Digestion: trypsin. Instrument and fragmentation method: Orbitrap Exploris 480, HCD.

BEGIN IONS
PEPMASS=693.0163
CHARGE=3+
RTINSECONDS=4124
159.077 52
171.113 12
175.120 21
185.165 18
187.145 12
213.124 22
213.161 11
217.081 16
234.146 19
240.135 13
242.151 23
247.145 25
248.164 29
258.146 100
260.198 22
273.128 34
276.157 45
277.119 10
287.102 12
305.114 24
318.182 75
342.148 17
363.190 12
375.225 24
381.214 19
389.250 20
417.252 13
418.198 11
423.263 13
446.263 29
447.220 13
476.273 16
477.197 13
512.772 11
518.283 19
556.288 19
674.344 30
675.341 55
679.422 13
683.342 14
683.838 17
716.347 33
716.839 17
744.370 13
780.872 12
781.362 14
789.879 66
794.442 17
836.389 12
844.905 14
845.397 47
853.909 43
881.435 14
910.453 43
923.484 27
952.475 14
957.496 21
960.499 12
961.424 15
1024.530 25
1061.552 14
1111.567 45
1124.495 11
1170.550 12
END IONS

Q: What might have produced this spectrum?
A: SAVLQFSNC[Carbamidomethyl]IGRPEHFSK
Probability: 0.99

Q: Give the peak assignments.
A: [(234.146, "y2"), (381.214, "y3"), (744.370, "y6"), (957.496, "y8"), (716.347, "y12 2+"), (789.879, "y13 2+"), (853.909, "y14 2+"), (910.453, "y15 2+"), (159.077, "b2"), (258.146, "b3"), (780.872, "y13-H2O 2+"), (781.362, "y13-NH3 2+"), (844.905, "y14-H2O 2+"), (845.397, "y14-NH3 2+"), (240.135, "b3-H2O")]

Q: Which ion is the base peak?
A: Ion b3 is the peak at m/z 258.146: the first 3 residues (SAV), charge 1+.